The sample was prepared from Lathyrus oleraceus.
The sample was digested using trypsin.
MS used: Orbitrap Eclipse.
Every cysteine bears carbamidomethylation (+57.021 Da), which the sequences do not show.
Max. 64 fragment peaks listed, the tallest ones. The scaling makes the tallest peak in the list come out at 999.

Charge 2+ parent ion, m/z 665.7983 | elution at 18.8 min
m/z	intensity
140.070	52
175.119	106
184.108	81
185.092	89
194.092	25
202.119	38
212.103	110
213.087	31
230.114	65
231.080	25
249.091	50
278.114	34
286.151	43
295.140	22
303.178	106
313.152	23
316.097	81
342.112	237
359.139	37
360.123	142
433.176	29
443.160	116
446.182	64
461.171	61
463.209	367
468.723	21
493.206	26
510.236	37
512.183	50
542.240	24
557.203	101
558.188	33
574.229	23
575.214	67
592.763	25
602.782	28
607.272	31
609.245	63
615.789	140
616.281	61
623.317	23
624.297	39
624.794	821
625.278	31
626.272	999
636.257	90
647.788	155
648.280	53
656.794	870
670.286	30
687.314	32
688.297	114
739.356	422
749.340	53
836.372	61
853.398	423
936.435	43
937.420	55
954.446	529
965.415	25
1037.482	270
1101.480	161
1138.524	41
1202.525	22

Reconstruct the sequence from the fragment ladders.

The precursor appears at m/z 665.7983 with charge 2+; its neutral mass is 1329.582 Da.

The y-ion series, read from the C-terminus, with a start of 19.018 (water plus a proton):
y1 175.119: +156.101 = R
y2 303.178: +128.059 = Q
y3 463.209: +160.031 = C(+57.02)
y4 626.272: +163.063 = Y
y5 739.356: +113.084 = L/I
y6 853.398: +114.042 = N
y7 954.446: +101.048 = T
y8 1101.480: +147.034 = M(+15.99)
y9 1202.525: +101.045 = T
Delta mass, final y ion to intact peptide (MH+): 128.06 = Q

The peptide matched here is QTM(ox)TNIYCQR; its mass is calculated as 1329.581 Da. Caveat: nothing in these steps tells L from I.

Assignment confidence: 0.99
Peak annotations: 175.12 y1, 202.12 a2, 212.10 b2-H2O, 213.09 b2-NH3, 230.11 b2, 231.08 internal TM(ox)-H2O, 249.09 internal TM(ox), 286.15 y2-NH3, 303.18 y2, 313.15 b3-CH4SO, 359.14 b3-H2O, 360.12 b3-NH3, 446.18 y3-NH3, 461.17 b4-NH3, 463.21 y3, 468.72 y7-H2O(2+), 542.24 y8-H2O(2+), 574.23 b5-H2O, 575.21 b5-NH3, 592.76 y9-H2O(2+), 609.25 y4-NH3, 626.27 y4, 656.79 parent-H2O(2+), 687.31 b6-H2O, 688.30 b6-NH3, 739.36 y5, 836.37 y6-NH3, 853.40 y6, 936.44 y7-H2O, 937.42 y7-NH3, 954.45 y7, 1037.48 y8-CH4SO, 1101.48 y8, 1138.52 y9-CH4SO, 1202.53 y9